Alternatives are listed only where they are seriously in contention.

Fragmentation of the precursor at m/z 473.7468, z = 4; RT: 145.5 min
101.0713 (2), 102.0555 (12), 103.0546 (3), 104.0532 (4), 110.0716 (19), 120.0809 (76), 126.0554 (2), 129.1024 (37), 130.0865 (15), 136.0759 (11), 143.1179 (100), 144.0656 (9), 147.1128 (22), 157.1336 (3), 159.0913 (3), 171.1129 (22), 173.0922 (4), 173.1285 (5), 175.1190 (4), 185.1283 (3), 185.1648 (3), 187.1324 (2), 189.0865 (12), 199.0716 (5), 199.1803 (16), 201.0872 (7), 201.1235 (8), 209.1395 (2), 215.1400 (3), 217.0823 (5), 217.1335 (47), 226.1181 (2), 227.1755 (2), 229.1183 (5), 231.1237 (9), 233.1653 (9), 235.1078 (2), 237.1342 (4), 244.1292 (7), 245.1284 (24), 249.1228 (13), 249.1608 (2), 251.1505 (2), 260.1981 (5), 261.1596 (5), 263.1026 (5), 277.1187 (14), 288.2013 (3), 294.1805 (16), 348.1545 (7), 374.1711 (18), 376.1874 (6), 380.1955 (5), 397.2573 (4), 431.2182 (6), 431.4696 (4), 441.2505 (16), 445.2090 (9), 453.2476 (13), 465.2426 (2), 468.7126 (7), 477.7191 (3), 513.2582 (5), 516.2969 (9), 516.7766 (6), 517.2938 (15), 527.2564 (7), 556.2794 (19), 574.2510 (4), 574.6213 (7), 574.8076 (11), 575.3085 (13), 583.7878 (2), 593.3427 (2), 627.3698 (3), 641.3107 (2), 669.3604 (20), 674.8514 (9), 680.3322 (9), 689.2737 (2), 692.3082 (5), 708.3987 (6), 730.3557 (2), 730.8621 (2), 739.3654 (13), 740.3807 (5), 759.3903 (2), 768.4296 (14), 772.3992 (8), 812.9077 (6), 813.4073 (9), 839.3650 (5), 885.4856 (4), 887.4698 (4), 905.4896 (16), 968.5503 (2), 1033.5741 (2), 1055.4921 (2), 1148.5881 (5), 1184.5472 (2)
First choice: GLPFEAEN(deam)KHVIDFFK
Probability correct: 0.99
Lower-ranked matches: none close
Chemical formula: C90H130N20O25
Theoretical neutral mass: 1890.9516 Da
Precursor error: +3.4 ppm
Matched intensity: 75%
Observed mass: 1890.958 Da
Order taken from the database: G1-L2, A6-E7
Peak labels: 147.1128 -> y1; 294.1805 -> y2; 441.2505 -> y3; 556.2794 -> y4; 669.3604 -> y5; 768.4296 -> y6; 905.4896 -> y7; 453.2476 -> y7^2; 1033.5741 -> y8; 517.2938 -> y8^2; 574.8076 -> y9^2; 674.8514 -> y11^2; 739.3654 -> y12^2; 812.9077 -> y13^2; 574.6213 -> y14^3; 431.2182 -> y14^4; 171.1129 -> b2; 129.1024 -> y1-H2O; 130.0865 -> y1-NH3; 887.4698 -> y7-H2O; 730.3557 -> y12-H2O^2; 730.8621 -> y12-NH3^2; 143.1179 -> a2; 173.0922 -> int EA-CO; 201.0872 -> int EA; 201.1235 -> int ID-CO; 209.1395 -> int HV-CO; 217.1335 -> int PF-CO; 229.1183 -> int ID; 235.1078 -> int DF-CO; 237.1342 -> int HV; 244.1292 -> int N(deam)K; 245.1284 -> int PF; 249.1228 -> int FE-CO; 263.1026 -> int DF; 277.1187 -> int FE; 348.1545 -> int FEA; 374.1711 -> int PFE; 376.1874 -> int IDF; 445.2090 -> int PFEA; 465.2426 -> int HVID; 574.2510 -> int PFEAE; 689.2737 -> int PFEAEN(deam); 102.0555 -> immonium E; 110.0716 -> immonium H; 120.0809 -> immonium F; 431.4696 -> y14^4 iso1; 575.3085 -> y9^2 iso1; 813.4073 -> y13^2 iso1

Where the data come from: Taxon: Homo sapiens. Recorded for this sample: material: prostate tissue, FFPE radical prostatectomy; extract: whole cell protein extract, FASP digest; method: super-SILAC spike-in, SAX fractionation, Q Exactive. enzyme=trypsin. Fragmentation = HCD.